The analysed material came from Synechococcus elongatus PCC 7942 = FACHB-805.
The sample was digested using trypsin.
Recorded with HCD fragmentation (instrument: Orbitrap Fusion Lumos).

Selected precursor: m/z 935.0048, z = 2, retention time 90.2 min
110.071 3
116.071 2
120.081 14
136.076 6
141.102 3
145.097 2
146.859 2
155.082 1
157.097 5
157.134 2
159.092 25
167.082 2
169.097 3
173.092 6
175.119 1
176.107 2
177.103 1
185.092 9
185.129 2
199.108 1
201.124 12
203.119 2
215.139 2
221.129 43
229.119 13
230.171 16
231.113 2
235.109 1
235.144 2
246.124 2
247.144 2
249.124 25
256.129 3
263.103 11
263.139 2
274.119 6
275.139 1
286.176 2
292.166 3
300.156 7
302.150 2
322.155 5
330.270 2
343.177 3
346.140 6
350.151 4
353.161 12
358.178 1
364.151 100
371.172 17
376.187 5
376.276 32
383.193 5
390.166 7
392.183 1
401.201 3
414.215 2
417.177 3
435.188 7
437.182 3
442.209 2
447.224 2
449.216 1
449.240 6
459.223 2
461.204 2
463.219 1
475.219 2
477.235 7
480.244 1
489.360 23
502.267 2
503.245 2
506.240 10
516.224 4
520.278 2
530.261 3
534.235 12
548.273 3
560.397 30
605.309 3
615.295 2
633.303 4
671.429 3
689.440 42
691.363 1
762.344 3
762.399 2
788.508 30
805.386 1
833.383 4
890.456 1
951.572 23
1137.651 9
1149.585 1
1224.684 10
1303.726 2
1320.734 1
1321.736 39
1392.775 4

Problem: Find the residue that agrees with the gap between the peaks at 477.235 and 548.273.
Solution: Observed 71.038, residue mass 71.037, matched to alanine (A).

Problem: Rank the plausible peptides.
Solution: TFDLAPSWYVEALK(tmt) (0.99)

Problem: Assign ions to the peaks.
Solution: 364.151 -> b3 | 221.129 -> a2 | 689.440 -> y4 | 1321.736 -> y9 | 376.276 -> y1 | 560.397 -> y3 | 788.508 -> y5 | 249.124 -> b2 | 159.092 -> immonium W | 489.360 -> y2 | 951.572 -> y6 | 371.172 -> int(PSW) | 230.171 -> cleaved tag | 120.081 -> immonium F | 229.119 -> int(DL) | 353.161 -> int(PSW-H2O) | 201.124 -> int(DL-CO) | 534.235 -> int(PSWY) | 263.103 -> int(FD) | 1224.684 -> y8 | 185.092 -> int(PS) | 1137.651 -> y7 | 477.235 -> b4 | 300.156 -> int(DLA) | 449.240 -> a4 | 346.140 -> b3-H2O | 136.076 -> immonium Y | 274.119 -> int(SW) | 376.187 -> int(FDL) | 322.155 -> int(WY-CO) | 157.097 -> int(PS-CO) | 1392.775 -> y10 | 633.303 -> int(PSWYV) | 350.151 -> int(WY) | 437.182 -> int(SWY) | 530.261 -> b5-H2O | 169.097 -> int(AP) | 762.344 -> int(PSWYVE) | 548.273 -> b5 | 256.129 -> int(APS) | 671.429 -> y4-H2O | 141.102 -> int(AP-CO) | 185.129 -> int(LA) | 1303.726 -> y9-H2O | 447.224 -> int(FDLA) | 231.113 -> b2-H2O | 520.278 -> a5 | 235.144 -> int(YV-CO) | 459.223 -> b4-H2O | 167.082 -> int(PS-H2O) | 246.124 -> int(SW-CO) | 442.209 -> int(APSW) | 157.134 -> int(LA-CO) | 263.139 -> int(YV) | 463.219 -> int(YVEA) | 392.183 -> int(YVE) | 449.216 -> int(WYV) | 235.109 -> int(FD-CO)

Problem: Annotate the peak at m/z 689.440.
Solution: The ion observed at m/z 689.440 is y4. It represents the last 4 residues (EALK), charge 1+.

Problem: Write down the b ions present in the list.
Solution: b2, b3, b4 and b5.